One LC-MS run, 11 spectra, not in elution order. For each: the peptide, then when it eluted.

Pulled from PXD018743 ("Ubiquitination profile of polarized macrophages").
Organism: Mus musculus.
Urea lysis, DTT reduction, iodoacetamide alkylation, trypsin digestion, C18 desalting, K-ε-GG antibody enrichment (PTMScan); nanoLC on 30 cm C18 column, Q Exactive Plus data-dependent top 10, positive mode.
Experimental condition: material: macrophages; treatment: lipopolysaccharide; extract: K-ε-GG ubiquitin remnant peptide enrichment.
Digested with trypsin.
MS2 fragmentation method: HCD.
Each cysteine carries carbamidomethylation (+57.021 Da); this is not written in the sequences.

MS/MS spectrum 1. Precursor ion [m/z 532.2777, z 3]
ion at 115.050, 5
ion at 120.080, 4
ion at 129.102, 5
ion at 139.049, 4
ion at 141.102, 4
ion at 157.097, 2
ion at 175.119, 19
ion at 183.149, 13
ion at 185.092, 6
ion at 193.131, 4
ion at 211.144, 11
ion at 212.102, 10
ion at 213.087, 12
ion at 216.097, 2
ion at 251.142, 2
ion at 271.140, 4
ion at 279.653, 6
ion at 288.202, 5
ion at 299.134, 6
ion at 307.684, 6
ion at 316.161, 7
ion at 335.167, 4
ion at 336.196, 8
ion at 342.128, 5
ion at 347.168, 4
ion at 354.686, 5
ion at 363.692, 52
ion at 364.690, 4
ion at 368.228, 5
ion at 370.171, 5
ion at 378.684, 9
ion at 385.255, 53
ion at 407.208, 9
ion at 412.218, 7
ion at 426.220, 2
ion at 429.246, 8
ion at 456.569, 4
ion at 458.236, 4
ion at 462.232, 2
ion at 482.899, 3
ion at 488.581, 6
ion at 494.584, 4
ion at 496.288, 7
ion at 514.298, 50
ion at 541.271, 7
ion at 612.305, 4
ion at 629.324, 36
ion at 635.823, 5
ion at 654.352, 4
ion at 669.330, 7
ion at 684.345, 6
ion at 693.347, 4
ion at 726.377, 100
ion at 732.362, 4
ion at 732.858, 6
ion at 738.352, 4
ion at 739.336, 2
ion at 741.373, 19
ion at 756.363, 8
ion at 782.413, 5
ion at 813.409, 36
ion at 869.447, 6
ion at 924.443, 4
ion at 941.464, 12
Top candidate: LPNSK[GG]QSPDEPLR
Estimated confidence: 99%
Could also be: n/a
Peak labels: 157.097 is int. SP-28; 175.119 is y1; 183.149 is a2; 185.092 is int. SP; 193.131 is y3(2+); 211.144 is b2; 212.102 is int. PN; 213.087 is int. PD; 216.097 is int. QS; 288.202 is y2; 299.134 is int. PNS; 342.128 is int. PDE; 354.686 is y6-18(2+); 363.692 is y6(2+); 368.228 is y3-17; 385.255 is y3; 407.208 is y7(2+); 412.218 is b4; 426.220 is b7-18(2+); 458.236 is int. SK[GG]Q; 462.232 is y8-18(2+); 494.584 is y12(3+); 496.288 is y4-18; 514.298 is y4; 541.271 is b9(2+); 629.324 is y5; 635.823 is y10(2+); 654.352 is b5; 669.330 is int. PNSK[GG]Q; 726.377 is y6; 732.362 is y12-18(2+); 732.858 is y12-17(2+); 741.373 is y12(2+); 756.363 is int. PNSK[GG]QS; 782.413 is b6; 813.409 is y7; 869.447 is b7; 924.443 is y8-17; 941.464 is y8
Eluted at 31.3 min

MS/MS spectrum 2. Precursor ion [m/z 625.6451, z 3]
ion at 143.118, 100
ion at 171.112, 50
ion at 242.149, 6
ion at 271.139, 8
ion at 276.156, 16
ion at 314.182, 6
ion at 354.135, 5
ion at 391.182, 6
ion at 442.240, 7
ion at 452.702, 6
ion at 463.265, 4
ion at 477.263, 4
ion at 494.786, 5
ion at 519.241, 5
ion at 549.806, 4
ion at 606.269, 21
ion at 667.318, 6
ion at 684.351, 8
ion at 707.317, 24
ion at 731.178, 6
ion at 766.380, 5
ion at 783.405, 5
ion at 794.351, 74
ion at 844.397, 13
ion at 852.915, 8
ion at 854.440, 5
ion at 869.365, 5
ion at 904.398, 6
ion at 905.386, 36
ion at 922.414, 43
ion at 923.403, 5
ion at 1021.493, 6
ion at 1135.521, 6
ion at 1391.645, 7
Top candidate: AVAK[GG]QQNVQSTSQDEK
Estimated confidence: 99%
Could also be: n/a
Peak labels: 143.118 is a2; 171.112 is b2; 242.149 is b3; 276.156 is y2; 314.182 is int. AK[GG]; 391.182 is y3; 442.240 is int. AK[GG]Q; 452.702 is y8-18(2+); 477.263 is b8(2+); 519.241 is y4; 606.269 is y5; 707.317 is y6; 794.351 is y7; 844.397 is y14-17(2+); 852.915 is y14(2+); 854.440 is b7; 904.398 is y8-18; 905.386 is y8-17; 922.414 is y8; 1021.493 is y9; 1135.521 is y10; 1391.645 is y12
Eluted at 18.7 min

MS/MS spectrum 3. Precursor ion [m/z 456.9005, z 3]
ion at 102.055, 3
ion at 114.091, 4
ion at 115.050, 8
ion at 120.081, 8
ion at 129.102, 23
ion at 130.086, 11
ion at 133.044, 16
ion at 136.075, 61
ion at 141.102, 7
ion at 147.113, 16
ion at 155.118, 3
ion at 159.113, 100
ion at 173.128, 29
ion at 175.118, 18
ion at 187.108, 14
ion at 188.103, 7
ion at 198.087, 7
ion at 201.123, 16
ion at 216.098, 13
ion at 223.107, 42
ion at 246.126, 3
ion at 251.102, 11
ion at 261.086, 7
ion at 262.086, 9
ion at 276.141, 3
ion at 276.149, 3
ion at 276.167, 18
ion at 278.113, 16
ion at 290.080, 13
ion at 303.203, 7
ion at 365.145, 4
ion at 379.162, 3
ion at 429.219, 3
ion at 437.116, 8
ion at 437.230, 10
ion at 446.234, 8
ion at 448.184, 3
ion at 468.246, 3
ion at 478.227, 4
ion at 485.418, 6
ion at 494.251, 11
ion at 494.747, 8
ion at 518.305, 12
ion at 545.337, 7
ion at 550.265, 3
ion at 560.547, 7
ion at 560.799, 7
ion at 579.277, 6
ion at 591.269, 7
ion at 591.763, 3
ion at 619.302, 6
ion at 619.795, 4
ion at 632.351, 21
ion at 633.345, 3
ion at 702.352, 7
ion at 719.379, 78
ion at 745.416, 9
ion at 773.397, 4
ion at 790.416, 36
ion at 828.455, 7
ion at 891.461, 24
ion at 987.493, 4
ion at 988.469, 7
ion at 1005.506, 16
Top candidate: LSYNTASNK[GG]TR
Estimated confidence: 99%
Could also be: n/a
Peak labels: 136.075 is immonium Y; 173.128 is a2; 175.118 is y1; 188.103 is int. NT-28; 198.087 is int. NT-18; 201.123 is b2; 216.098 is int. NT; 223.107 is int. SY-28; 251.102 is int. SY; 276.167 is y2; 278.113 is int. YN; 365.145 is int. SYN; 379.162 is int. YNT; 437.230 is y7-18(2+); 446.234 is y7(2+); 478.227 is b4; 494.251 is y8-18(2+); 494.747 is y8-17(2+); 518.305 is y3; 579.277 is b5; 619.302 is y10-18(2+); 619.795 is y10-17(2+); 632.351 is y4; 702.352 is y5-17; 719.379 is y5; 773.397 is y6-17; 790.416 is y6; 891.461 is y7; 987.493 is y8-18; 988.469 is y8-17; 1005.506 is y8
Eluted at 24.9 min

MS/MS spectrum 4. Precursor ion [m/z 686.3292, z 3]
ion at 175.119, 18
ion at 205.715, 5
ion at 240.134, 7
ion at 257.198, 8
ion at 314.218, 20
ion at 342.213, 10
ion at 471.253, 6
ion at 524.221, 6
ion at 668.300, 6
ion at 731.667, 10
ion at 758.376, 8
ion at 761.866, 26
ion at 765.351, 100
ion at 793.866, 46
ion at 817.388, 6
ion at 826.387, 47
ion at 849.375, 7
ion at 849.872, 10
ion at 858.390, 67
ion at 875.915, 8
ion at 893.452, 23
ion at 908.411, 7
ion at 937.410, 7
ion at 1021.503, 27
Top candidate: K[GG]VEGFDM[Oxidation]VQKPSNYER
Estimated confidence: 99%
Could also be: n/a
Peak labels: 175.119 is y1; 314.218 is a2; 342.213 is b2; 471.253 is b3; 668.300 is y5; 761.866 is y13-64(2+); 765.351 is y6; 793.866 is y13(2+); 826.387 is y14-64(2+); 849.375 is y14-18(2+); 849.872 is y14-17(2+); 858.390 is y14(2+); 893.452 is y7; 937.410 is b7; 1021.503 is y8
Eluted at 36.8 min

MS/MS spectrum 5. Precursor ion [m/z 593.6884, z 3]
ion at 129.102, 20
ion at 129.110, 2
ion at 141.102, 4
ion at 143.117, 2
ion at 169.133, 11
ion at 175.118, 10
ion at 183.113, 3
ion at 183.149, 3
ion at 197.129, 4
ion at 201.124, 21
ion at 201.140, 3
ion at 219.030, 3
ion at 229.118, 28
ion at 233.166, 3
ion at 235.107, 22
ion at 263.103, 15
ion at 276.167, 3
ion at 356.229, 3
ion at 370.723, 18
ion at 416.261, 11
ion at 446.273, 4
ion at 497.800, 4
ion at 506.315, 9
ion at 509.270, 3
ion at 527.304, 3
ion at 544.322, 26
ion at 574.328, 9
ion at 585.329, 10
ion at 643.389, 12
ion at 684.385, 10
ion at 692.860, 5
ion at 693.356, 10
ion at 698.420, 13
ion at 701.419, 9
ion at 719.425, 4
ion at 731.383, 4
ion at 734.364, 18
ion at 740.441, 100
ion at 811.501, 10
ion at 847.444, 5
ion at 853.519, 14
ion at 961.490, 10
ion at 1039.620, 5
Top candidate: VEIKDVK[GG]LPVQLQR
Estimated confidence: 98%
Could also be: n/a
Peak labels: 169.133 is int. PV-28; 175.118 is y1; 197.129 is int. PV; 201.124 is a2; 229.118 is b2; 356.229 is int. K[GG]L; 370.723 is y6(2+); 416.261 is y3; 527.304 is y4-17; 544.322 is y4; 585.329 is b5; 643.389 is y5; 684.385 is b6; 719.425 is y11(2+); 740.441 is y6; 853.519 is y7; 1039.620 is b8
Eluted at 53.8 min

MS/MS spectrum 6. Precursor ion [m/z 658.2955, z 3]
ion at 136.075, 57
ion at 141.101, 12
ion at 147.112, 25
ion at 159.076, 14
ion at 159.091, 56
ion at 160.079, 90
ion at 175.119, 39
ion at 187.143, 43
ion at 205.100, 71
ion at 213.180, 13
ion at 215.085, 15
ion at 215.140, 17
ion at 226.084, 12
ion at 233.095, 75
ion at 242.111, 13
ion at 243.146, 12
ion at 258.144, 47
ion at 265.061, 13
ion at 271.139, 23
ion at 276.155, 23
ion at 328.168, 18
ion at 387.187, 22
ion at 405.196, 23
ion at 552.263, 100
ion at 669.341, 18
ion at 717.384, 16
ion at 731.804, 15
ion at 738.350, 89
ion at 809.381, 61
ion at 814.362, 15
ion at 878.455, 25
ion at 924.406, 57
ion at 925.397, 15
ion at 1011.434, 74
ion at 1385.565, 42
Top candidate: MTIK[GG]MNESDAWFEEK
Estimated confidence: 99%
Could also be: n/a
Peak labels: 147.112 is y1; 159.091 is immonium W; 187.143 is int. TI-28; 205.100 is a2; 215.085 is b2-18; 215.140 is int. TI; 233.095 is b2; 258.144 is y2-18; 276.155 is y2; 328.168 is b3-18; 387.187 is y3-18; 405.196 is y3; 552.263 is y4; 738.350 is y5; 809.381 is y6; 814.362 is y12(2+); 924.406 is y7; 1011.434 is y8; 1385.565 is y11
Eluted at 60.8 min

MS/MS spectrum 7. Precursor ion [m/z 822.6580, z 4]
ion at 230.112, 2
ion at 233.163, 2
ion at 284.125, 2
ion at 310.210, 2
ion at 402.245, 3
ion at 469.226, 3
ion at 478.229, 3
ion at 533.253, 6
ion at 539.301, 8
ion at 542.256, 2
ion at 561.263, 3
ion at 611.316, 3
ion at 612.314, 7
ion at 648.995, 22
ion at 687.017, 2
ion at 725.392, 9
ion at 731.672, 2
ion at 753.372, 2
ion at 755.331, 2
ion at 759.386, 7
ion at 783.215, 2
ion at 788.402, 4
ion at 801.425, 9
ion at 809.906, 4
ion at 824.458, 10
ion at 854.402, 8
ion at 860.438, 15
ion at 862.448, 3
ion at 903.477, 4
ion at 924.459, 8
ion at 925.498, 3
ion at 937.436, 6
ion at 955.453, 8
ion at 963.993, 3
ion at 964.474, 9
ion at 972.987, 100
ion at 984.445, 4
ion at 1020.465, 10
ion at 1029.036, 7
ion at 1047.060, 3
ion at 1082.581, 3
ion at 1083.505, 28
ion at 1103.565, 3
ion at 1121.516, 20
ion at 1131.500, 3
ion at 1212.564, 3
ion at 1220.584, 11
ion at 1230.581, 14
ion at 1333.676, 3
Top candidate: VPIWDQDTQFLPGSQK[GG]LVTCTGYHQVR
Estimated confidence: 98%
Could also be: n/a
Peak labels: 230.112 is int. TQ; 310.210 is b3; 402.245 is y3; 539.301 is y4; 561.263 is y9(2+); 611.316 is b5; 648.995 is y16(3+); 725.392 is int. PGSQK[GG]L; 755.331 is int. PIWDQD; 759.386 is y6; 788.402 is y12(2+); 854.402 is b7; 860.438 is y7; 924.459 is y15(2+); 937.436 is b8-18; 955.453 is b8; 963.993 is y16-18(2+); 964.474 is y16-17(2+); 972.987 is y16(2+); 1020.465 is y8; 1083.505 is b9; 1121.516 is y9; 1212.564 is b10-18; 1220.584 is y10; 1230.581 is b10; 1333.676 is y11
Eluted at 66.5 min

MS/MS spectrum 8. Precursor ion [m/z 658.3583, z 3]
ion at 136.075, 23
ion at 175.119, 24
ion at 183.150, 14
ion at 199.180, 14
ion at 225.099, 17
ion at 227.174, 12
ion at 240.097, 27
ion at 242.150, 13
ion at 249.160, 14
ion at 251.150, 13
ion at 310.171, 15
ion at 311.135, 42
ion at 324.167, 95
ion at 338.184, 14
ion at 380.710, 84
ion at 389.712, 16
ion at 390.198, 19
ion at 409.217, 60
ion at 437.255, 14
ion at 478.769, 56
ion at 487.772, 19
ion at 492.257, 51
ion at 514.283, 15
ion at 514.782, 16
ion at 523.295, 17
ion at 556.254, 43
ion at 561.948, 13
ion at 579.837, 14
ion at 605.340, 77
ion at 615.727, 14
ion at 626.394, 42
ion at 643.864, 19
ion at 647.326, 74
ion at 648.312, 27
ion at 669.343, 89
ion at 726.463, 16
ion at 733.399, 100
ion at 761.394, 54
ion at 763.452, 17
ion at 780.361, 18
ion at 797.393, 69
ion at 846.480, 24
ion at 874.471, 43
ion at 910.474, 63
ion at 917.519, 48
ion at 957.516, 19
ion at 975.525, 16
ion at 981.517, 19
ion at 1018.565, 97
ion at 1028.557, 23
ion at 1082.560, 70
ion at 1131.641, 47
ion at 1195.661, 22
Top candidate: QQALSHILTALQIM[Oxidation]YAR
Estimated confidence: 99%
Could also be: n/a
Peak labels: 136.075 is immonium Y; 175.119 is y1; 199.180 is int. IL-28; 225.099 is int. SH; 227.174 is int. IL; 240.097 is b2-17; 242.150 is int. LQ; 251.150 is int. HI; 311.135 is b3-17; 324.167 is b6-18(2+); 338.184 is int. LSH; 380.710 is b7-18(2+); 389.712 is b7(2+); 409.217 is y3; 437.255 is b8-18(2+); 487.772 is b9-18(2+); 492.257 is y4-64; 523.295 is b10-18(2+); 556.254 is y4; 579.837 is b11-18(2+); 605.340 is y5-64; 643.864 is b12-18(2+); 647.326 is b6-18; 648.312 is b6-17; 669.343 is y5; 733.399 is y6-64; 761.394 is b7-17; 780.361 is y6-17; 797.393 is y6; 846.480 is y7-64; 874.471 is b8-17; 910.474 is y7; 917.519 is y8-64; 975.525 is b9-17; 981.517 is y8; 1018.565 is y9-64; 1082.560 is y9; 1131.641 is y10-64; 1195.661 is y10
Eluted at 75.6 min

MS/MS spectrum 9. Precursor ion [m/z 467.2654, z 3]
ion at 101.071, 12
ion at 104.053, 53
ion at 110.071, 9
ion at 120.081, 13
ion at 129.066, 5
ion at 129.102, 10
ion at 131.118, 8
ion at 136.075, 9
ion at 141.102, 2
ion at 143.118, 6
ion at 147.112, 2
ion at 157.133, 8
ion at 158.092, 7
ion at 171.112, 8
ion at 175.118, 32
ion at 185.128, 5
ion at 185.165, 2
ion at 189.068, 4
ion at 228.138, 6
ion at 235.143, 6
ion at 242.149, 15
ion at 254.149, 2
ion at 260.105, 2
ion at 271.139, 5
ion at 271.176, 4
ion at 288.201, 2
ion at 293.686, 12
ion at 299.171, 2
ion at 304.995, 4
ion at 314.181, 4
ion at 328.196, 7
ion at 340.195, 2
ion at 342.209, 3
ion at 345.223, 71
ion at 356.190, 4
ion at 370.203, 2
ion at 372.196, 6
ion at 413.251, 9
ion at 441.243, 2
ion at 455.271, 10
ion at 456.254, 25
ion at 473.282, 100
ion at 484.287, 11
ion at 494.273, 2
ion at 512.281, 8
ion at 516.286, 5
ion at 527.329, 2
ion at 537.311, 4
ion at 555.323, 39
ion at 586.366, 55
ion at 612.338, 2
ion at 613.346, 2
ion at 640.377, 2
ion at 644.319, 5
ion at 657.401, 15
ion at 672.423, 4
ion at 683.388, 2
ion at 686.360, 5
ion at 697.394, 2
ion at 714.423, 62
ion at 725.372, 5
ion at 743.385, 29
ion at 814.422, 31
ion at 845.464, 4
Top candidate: AK[GG]VAAMGALQGLR
Estimated confidence: 99%
Could also be: n/a
Peak labels: 101.071 is immonium Q; 104.053 is immonium M; 129.066 is int. GA; 143.118 is int. VA-28; 157.133 is int. AL-28; 158.092 is y1-17; 171.112 is int. VA; 175.118 is y1; 185.128 is int. AL; 189.068 is int. MG; 242.149 is int. LQ; 260.105 is int. AMG; 271.176 is y2-17; 288.201 is y2; 293.686 is y5(2+); 299.171 is int. LQG; 314.181 is b2; 328.196 is y3-17; 345.223 is y3; 372.196 is b7(2+); 413.251 is b3; 455.271 is y4-18; 456.254 is y4-17; 473.282 is y4; 484.287 is b4; 494.273 is y10(2+); 527.329 is a5; 537.311 is b5-18; 555.323 is b5; 586.366 is y5; 640.377 is y6-17; 657.401 is y6; 686.360 is b6; 697.394 is y7-17; 714.423 is y7; 725.372 is b7-18; 743.385 is b7; 814.422 is b8; 845.464 is y8
Eluted at 50.2 min

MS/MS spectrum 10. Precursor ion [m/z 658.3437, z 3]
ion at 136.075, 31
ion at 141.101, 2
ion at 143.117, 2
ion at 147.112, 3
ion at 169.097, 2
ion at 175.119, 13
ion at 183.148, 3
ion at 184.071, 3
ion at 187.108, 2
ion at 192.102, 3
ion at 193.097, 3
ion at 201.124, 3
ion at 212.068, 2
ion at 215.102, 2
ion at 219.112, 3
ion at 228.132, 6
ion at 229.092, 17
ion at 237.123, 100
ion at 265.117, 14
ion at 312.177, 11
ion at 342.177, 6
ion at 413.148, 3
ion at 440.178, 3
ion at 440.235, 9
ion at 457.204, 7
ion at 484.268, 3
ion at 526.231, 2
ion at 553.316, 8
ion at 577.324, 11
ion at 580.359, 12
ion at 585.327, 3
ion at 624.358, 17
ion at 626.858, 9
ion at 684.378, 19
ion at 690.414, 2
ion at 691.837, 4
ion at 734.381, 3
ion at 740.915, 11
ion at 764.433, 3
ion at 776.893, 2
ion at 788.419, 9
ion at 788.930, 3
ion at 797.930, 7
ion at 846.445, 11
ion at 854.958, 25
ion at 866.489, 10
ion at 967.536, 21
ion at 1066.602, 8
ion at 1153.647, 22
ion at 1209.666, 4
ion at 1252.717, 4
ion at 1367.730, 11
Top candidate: TYNNLDVSVTK[GG]ALQHR
Estimated confidence: 99%
Could also be: n/a
Peak labels: 136.075 is immonium Y; 169.097 is int. VS-18; 175.119 is y1; 187.108 is int. VS; 201.124 is int. VT; 215.102 is int. DV; 228.132 is int. NL; 229.092 is int. NN; 237.123 is a2; 265.117 is b2; 312.177 is y2; 342.177 is int. NNL; 440.235 is y3; 457.204 is int. NNLD; 484.268 is y7(2+); 553.316 is y4; 577.324 is y9(2+); 624.358 is y5; 626.858 is y10(2+); 684.378 is y11(2+); 740.915 is y12(2+); 788.930 is y13-18(2+); 797.930 is y13(2+); 846.445 is y14-17(2+); 854.958 is y14(2+); 866.489 is y6; 967.536 is y7; 1066.602 is y8; 1153.647 is y9; 1252.717 is y10; 1367.730 is y11
Eluted at 52.5 min

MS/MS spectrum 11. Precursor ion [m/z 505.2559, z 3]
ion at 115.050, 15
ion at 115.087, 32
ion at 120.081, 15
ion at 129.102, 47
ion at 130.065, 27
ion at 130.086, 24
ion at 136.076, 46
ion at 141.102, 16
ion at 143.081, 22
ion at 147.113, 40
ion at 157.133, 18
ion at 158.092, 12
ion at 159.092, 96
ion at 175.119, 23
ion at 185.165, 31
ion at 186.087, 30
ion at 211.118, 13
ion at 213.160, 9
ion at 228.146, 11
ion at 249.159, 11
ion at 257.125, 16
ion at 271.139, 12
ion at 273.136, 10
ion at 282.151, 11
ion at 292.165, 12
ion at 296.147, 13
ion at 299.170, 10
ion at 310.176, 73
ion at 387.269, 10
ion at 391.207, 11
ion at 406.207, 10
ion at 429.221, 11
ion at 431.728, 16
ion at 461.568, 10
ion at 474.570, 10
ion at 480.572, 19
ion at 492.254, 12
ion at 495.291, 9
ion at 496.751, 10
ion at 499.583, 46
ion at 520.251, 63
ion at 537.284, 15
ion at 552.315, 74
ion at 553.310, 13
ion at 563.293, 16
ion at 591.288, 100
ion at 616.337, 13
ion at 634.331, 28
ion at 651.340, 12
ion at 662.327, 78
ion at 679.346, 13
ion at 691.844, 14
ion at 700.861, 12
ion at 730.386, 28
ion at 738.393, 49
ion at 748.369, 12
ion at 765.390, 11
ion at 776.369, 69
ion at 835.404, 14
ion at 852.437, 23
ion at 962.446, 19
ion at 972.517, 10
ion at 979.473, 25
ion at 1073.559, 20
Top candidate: ARYEAANWK[GG]YK
Estimated confidence: 99%
Could also be: n/a
Peak labels: 115.087 is int. AA-28; 129.102 is y1-18; 130.086 is y1-17; 136.076 is immonium Y; 143.081 is int. AA; 147.113 is y1; 158.092 is int. AN-28; 159.092 is immonium W; 186.087 is int. AN; 211.118 is b2-17; 228.146 is b2; 257.125 is int. AAN; 292.165 is y2-18; 296.147 is b5(2+); 310.176 is y2; 391.207 is b3; 406.207 is int. K[GG]Y; 429.221 is int. WK[GG]; 492.254 is a4; 499.583 is p-17(3+); 520.251 is b4; 552.315 is y3; 563.293 is a5; 591.288 is b5; 634.331 is a6; 662.327 is b6; 738.393 is y4; 748.369 is a7; 776.369 is b7; 835.404 is y5-17; 852.437 is y5; 962.446 is b8
Eluted at 34.2 min